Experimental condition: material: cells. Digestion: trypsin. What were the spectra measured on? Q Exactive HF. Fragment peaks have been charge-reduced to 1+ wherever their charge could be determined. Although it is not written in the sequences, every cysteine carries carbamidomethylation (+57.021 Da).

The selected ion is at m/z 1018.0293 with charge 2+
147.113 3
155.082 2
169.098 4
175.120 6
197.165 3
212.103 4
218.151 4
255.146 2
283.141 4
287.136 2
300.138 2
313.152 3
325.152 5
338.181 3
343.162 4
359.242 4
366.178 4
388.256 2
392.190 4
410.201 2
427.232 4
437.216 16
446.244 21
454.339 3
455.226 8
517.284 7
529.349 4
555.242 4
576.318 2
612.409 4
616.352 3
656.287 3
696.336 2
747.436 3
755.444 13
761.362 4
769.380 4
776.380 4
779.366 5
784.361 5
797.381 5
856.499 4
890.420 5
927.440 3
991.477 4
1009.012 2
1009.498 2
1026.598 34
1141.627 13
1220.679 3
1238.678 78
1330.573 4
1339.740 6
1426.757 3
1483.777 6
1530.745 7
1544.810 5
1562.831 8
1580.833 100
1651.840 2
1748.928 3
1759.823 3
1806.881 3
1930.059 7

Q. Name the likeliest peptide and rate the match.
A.
- TAGGPAPGSTPDGLTPEAVAIR: 0.99

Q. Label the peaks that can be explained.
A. b2-H2O at 155.082; int(PA) at 169.098; y1 at 175.120; b3-H2O at 212.103; int(AGGP) at 283.141; b4 at 287.136; int(APGS) at 313.152; int(PGST) at 343.162; y3 at 359.242; b5-H2O at 366.178; a6 at 427.232; b6-H2O at 437.216; b6 at 455.226; y5 at 529.349; int(PGSTPD) at 555.242; b9 at 696.336; y7 at 755.444; b10-H2O at 779.366; b10 at 797.381; y8 at 856.499; y10 at 1026.598; y11 at 1141.627; y12-H2O at 1220.679; y12 at 1238.678; y14 at 1426.757; y15 at 1483.777; y16-H2O at 1562.831; y16 at 1580.833; y18 at 1748.928

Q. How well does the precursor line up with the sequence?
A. The calculated m/z is 1018.0264, so the error is +2.9 ppm.

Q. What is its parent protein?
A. DUF2795 domain-containing protein (SRIMR7_36680, A0ABY3ZBM1), residues 51 to 72.